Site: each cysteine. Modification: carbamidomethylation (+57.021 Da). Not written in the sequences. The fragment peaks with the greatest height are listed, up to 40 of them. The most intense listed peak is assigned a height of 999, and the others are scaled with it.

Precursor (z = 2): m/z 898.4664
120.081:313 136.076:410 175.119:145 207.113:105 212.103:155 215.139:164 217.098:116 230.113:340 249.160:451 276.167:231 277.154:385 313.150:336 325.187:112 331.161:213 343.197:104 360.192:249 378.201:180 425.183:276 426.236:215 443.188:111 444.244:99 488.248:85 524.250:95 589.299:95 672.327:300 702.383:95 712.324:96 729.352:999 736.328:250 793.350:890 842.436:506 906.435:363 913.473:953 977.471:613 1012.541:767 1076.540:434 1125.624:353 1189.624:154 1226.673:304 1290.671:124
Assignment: YLTQTLVAIGPSM(+15.99)ETR (confident)
Mods: oxidation on M13 | Elemental formula: C78H130N20O26S | Theoretical neutral mass: 1794.9186 Da | Mass error: -0.2 ppm | Matched intensity: 89% | Bonds covered: 11 of 15 | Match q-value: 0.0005 | Neutral mass: 1794.918 Da | Order not shown by the fragments: Y1-L2, P11-E14
Identified fragments:
120.081 313 ?
136.076 410 imm. Y
175.119 145 y1
207.113 105 ?
212.103 155 internal-TQ-H2O
215.139 164 internal-LT
217.098 116 ?
230.113 340 internal-TQ
249.160 451 a2
276.167 231 y2
277.154 385 b2
313.150 336 internal-TQT-H2O
325.187 112 internal-LTQ-H2O
331.161 213 internal-TQT
343.197 104 internal-LTQ
360.192 249 b3-H2O
378.201 180 b3
425.183 276 ?
426.236 215 ?
443.188 111 ?
444.244 99 internal-LTQT
488.248 85 b4-H2O
524.250 95 ?
589.299 95 b5-H2O
672.327 300 y6-CH4SO
702.383 95 b6-H2O
712.324 96 ?
729.352 999 y7-CH4SO
736.328 250 y6
793.350 890 y7
842.436 506 y8-CH4SO
906.435 363 y8
913.473 953 y9-CH4SO
977.471 613 y9
1012.541 767 y10-CH4SO
1076.540 434 y10
1125.624 353 y11-CH4SO
1189.624 154 y11
1226.673 304 b12-H2O
1290.671 124 y12

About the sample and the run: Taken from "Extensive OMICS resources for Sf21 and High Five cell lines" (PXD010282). The study covers Spodoptera frugiperda and Trichoplusia ni. The sample: strain: Sf21; material: cells; extract: tryptic peptides, high pH reversed-phase prefractionated; method: MaxQuant Andromeda peak list, HCD FTMS. Digestion enzyme: trypsin. The software merged each recognised isotope cluster into one peak at charge 1.